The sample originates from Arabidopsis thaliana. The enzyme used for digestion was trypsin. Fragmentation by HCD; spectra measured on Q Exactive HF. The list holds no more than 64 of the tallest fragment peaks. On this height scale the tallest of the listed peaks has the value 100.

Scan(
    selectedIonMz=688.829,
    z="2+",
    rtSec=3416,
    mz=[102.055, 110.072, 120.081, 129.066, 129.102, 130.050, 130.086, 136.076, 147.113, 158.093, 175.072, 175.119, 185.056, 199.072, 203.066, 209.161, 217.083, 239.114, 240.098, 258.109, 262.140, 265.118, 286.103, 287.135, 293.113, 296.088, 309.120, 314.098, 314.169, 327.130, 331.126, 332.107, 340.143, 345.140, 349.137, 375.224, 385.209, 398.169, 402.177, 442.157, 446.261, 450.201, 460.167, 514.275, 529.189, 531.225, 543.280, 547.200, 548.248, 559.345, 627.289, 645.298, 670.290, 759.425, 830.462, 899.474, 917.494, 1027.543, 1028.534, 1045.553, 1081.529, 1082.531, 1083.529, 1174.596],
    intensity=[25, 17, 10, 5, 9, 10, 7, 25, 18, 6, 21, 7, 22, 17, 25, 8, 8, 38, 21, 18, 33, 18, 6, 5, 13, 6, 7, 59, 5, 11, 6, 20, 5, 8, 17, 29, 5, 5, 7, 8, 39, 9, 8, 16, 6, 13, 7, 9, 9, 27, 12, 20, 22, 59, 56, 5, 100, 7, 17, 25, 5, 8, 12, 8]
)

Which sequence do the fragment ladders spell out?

Charge 2+ and m/z 688.829 put the neutral mass of the precursor at 1375.643 Da.

y series, C-terminal residue first, counted from water plus a proton (19.018):
y1 147.113: +128.095 = K
y2 262.140: +115.027 = D
y3 375.224: +113.084 = L/I
y4 446.261: +71.037 = A
y5 559.345: +113.084 = L/I
y7 759.425: +200.080 = a gap (could be A + E, in either order)
y8 830.462: +71.037 = A
y9 917.494: +87.032 = S
y10 1045.553: +128.059 = Q
y11 1174.596: +129.043 = E
Difference between MH+ and the last y ion: 202.05 = a gap (could be D + S, in either order)

Take a proton (1.007) as the start and read the b series from the N-terminus:
b2 203.066: +202.059 = a gap (could be A + M, or D + S, in either order)
b3 332.107: +129.041 = E
b4 460.167: +128.060 = Q
b5 547.200: +87.033 = S

What the steps support is (202.059 Da)EQSA(200.080 Da)LALDK; they leave the rest open. I and L are not distinguished.

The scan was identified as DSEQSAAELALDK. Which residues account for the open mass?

The gap of 202.059 is DS, calculated 202.059.
The gap of 200.080 is AE, calculated 200.080.
Peptide mass: 1375.647 Da (calculated).

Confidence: 99%
Ion assignments: imm. E 102.055 | y1-H2O+ 129.102 | y1-NH3+ 130.086 | y1+ 147.113 | a2+ 175.072 | b2-H2O+ 185.056 | int. SE-H2O 199.072 | b2+ 203.066 | int. SE 217.083 | int. EQ-H2O 240.098 | int. EQ 258.109 | y2+ 262.140 | int. QSA 287.135 | b3-H2O+ 314.098 | int. AEL 314.169 | int. SEQ-H2O 327.130 | b3+ 332.107 | int. SEQ 345.140 | y3+ 375.224 | int. AAEL 385.209 | b4-H2O+ 442.157 | y4+ 446.261 | b4+ 460.167 | y10-H2O++ 514.275 | b5-H2O+ 529.189 | b5+ 547.200 | y5+ 559.345 | y7+ 759.425 | y8+ 830.462 | y9+ 917.494 | y10-H2O+ 1027.543 | y10-NH3+ 1028.534 | y10+ 1045.553 | y11+ 1174.596